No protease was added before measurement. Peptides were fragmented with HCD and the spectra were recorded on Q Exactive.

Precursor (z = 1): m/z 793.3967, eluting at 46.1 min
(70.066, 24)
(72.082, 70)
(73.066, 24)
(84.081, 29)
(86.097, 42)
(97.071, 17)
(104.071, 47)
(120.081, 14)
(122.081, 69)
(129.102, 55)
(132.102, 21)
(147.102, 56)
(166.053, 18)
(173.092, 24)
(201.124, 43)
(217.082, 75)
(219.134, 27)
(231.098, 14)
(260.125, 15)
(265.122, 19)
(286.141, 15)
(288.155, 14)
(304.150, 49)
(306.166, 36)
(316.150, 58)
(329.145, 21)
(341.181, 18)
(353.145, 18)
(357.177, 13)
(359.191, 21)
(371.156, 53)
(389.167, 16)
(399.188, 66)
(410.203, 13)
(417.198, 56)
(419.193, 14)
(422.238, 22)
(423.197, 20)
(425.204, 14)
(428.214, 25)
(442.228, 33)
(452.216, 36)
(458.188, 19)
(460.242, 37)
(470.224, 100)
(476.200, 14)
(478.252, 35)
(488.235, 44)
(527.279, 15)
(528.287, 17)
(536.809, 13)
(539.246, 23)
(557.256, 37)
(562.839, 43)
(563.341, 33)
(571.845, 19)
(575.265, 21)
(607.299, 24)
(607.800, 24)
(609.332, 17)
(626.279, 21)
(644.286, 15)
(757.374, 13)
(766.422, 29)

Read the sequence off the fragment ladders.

Precursor (1+) at m/z 793.3967: neutral mass 792.389 Da.

y-ion ladder, read starting at the C-terminus, from H2O plus a proton (19.018):
y1 132.102: +113.084 = L/I
y2 219.134: +87.032 = S
y3 306.166: +87.032 = S
y5 478.252: +172.086 = maybe A + T; order not shown
From the final y ion to the full peptide (MH+): 315.14 = a gap, not read here

b ladder as read from the N-terminus, with a proton (1.007) as the base:
b2 217.082: +216.075 = maybe C + L/I, or D + T, or E + S; order not shown
b3 316.150: +99.068 = V
b4 417.198: +101.048 = T
b5 488.235: +71.037 = A
b6 575.265: +87.030 = S
Step from the final b ion to the whole peptide (MH+ - H2O): 200.12 = maybe L/I + S, or T + V; order not shown

Putting the steps together: {216.075}VTASSL. This is not a full sequence. Each L may be isoleucine.

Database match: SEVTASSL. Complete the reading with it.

Gap 216.075 -> SE (216.075)
Peptide mass: 792.387 Da (calculated).

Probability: 0.85
Other possibilities: SEVTASIS (prob. 0.10)
Assignments, assuming the first: 132.102 y1, 219.134 y2, 306.166 y3, 478.252 y5, 217.082 b2, 316.150 b3, 417.198 b4, 488.235 b5, 575.265 b6, 201.124 y2-H2O, 359.191 y4-H2O, 460.242 y5-H2O, 399.188 b4-H2O, 470.224 b5-H2O, 557.256 b6-H2O, 644.286 b7-H2O, 288.155 a3, 260.125 internal TAS, 72.082 immonium V, 86.097 immonium L/I